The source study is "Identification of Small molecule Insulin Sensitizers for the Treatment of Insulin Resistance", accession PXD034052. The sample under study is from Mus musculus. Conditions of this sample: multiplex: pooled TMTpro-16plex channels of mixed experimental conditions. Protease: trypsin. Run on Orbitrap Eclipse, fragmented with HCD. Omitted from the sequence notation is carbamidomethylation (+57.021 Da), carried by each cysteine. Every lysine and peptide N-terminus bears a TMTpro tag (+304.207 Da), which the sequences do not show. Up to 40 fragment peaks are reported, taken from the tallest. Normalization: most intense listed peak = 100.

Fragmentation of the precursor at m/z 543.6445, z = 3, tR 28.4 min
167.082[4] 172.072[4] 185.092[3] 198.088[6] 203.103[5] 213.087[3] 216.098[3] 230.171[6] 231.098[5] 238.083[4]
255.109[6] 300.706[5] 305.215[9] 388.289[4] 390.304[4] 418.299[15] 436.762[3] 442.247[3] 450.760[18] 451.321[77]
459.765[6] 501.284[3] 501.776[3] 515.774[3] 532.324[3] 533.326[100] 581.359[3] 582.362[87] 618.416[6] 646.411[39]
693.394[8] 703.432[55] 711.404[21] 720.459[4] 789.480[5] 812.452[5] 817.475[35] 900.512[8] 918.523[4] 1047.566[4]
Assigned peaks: 451.32 y(1); 582.36 y(2); 711.40 y(3); 812.45 y(4); 418.30 b(1); 533.33 b(2); 646.41 b(3); 703.43 b(4); 817.48 b(5); 918.52 b(6); 1047.57 b(7); 693.39 y(3)-H2O; 900.51 b(6)-H2O; 390.30 a(1); 618.42 a(3); 789.48 a(5); 172.07 internal GN; 198.09 internal NT-H2O; 203.10 internal TE-CO; 213.09 internal TE-H2O; 216.10 internal NT; 231.10 internal TE; 305.22 tag ion
Interpretation: LDIGNTEMK 99%
Modifications: only the fixed ones | Share of listed intensity explained: 86% | Cleavages seen: 8 of 8 | Protein match: B-cell receptor-associated protein 31 (Bcap31, Q61335) | Order not shown by the fragments: none